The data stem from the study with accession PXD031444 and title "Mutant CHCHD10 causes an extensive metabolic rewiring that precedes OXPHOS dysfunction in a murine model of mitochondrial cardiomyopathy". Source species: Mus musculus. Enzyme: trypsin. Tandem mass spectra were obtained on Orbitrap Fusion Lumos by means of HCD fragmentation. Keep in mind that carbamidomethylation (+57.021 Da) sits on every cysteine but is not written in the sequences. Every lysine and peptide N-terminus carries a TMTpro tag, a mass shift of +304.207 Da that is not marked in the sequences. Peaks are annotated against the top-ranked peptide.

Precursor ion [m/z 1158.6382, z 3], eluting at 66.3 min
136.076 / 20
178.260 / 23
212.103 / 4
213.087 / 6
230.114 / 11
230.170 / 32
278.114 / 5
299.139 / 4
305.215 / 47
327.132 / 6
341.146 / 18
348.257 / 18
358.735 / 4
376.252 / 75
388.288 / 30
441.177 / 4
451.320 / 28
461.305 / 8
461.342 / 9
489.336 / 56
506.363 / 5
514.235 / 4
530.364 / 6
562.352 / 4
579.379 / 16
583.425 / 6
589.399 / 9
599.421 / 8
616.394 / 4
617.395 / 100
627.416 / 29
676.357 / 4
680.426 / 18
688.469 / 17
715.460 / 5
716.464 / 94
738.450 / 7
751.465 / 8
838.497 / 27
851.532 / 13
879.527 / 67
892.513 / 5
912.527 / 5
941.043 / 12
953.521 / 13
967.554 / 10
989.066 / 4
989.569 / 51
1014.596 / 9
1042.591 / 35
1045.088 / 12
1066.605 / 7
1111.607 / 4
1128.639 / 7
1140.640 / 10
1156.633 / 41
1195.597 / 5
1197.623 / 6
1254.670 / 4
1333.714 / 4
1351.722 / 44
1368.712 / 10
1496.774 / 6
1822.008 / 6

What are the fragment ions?
136.076	imm(Y)
212.103	internal NP
213.087	internal PD
230.114	internal TQ
278.114	internal YN
299.139	internal YY-CO
305.215	whole tag
327.132	internal YY
341.146	internal PDQ
348.257	a1
376.252	b1
441.177	internal YYN
451.320	y1
461.342	a2
489.336	b2
514.235	internal PGMID
530.364	internal PK
562.352	y2-NH3
579.379	y2
589.399	a3
617.395	b3
627.416	internal PPK
680.426	y3
688.469	a4
716.464	b4
751.465	y4
838.497	y5
851.532	a5
879.527	b5
892.513	y11++
912.527	internal PPKPGM
941.043	y12++
953.521	y6
967.554	internal PDQPPK
989.569	y13++
1014.596	a6
1042.591	b6
1045.088	y14-NH3++
1066.605	y7
1128.639	a7
1156.633	b7
1254.670	y9
1333.714	y10-H2O
1351.722	y10
1368.712	b9
1496.774	b10

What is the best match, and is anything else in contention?
AIQVYYNPDQPPKPGMIDSATQK
Confidence: 99%